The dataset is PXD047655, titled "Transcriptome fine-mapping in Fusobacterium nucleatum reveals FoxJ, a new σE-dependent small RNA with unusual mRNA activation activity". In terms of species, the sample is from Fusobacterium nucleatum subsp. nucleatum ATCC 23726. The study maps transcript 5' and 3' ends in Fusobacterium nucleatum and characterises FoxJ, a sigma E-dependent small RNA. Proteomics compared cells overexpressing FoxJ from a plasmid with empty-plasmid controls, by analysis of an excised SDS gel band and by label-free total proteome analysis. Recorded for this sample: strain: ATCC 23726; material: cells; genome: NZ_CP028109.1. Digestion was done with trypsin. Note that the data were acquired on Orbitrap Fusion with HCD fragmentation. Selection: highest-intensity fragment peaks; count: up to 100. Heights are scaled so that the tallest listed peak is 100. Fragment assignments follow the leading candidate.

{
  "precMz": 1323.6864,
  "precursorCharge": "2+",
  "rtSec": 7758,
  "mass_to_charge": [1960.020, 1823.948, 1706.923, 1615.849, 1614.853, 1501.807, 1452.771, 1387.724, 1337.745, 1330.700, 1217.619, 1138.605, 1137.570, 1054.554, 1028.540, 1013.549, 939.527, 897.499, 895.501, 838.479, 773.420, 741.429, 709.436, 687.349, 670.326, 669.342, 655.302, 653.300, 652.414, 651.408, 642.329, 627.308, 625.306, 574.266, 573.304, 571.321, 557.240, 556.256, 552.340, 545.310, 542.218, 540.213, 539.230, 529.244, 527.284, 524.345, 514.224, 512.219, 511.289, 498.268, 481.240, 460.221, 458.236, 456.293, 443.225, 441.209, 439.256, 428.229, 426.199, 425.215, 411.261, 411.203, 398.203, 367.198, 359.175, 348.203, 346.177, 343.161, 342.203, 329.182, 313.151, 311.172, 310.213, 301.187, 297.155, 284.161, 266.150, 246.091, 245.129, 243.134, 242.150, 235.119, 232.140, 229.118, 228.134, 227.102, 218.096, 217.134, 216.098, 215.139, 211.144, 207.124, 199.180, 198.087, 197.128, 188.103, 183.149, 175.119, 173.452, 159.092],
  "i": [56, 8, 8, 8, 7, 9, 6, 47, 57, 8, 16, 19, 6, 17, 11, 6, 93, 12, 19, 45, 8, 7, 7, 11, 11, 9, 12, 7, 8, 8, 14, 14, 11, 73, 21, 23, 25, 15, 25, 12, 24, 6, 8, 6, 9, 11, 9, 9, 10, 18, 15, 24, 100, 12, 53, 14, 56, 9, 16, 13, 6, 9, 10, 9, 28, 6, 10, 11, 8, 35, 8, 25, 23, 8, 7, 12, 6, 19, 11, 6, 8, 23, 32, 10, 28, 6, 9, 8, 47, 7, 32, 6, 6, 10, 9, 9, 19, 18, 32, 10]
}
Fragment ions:
y(1)	175.119
y(2)	232.140
y(4)	458.236
y(5)	571.321
y(7)	741.429
y(8)	838.479
y(9)	939.527
y(10)	1054.554
y(11)	1217.619
y(12)	1330.700
y(13)	1387.724
y(15)	1614.853
y(18)	1960.020
b(2)	216.098
b(3)	329.182
b(4)	443.225
b(5)	574.266
b(6)	687.349
y(4)-NH3	441.209
y(19)-NH3 2+	1028.540
b(2)-H2O	198.087
b(3)-H2O	311.172
b(4)-H2O	425.215
b(4)-NH3	426.199
b(5)-H2O	556.256
b(5)-NH3	557.240
b(6)-H2O	669.342
b(6)-NH3	670.326
a(2)	188.103
a(3)	301.187
IP-CO internal	183.149
TL-H2O internal	197.128
IP internal	211.144
TL internal	215.139
PF-CO internal	217.134
NM-CO internal	218.096
PE internal	227.102
LN internal	228.134
PF internal	245.129
NM internal	246.091
PFT internal	346.177
LNM internal	359.175
TLNM internal	460.221
PFTNI internal	573.304
y(15) M+1	1615.849
Possible sequences: {"NTLNMIPFTNIGLYDTPGLIPEGR": 0.99}
PTMs: none
Molecular formula: C119H188N30O36S
Precursor error: +2.2 ppm
Matched intensity: 61%
Bonds covered: 17 of 23
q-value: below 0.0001
From protein: Ribosome biogenesis GTPase YqeH (yqeH, D5RCM8)
Organism: Fusobacterium nucleatum
Neutral mass: 2645.358 Da
Order not fixed by the main ion series: N1-T2, P7-T9, N10-I11, G18-L19, P21-E22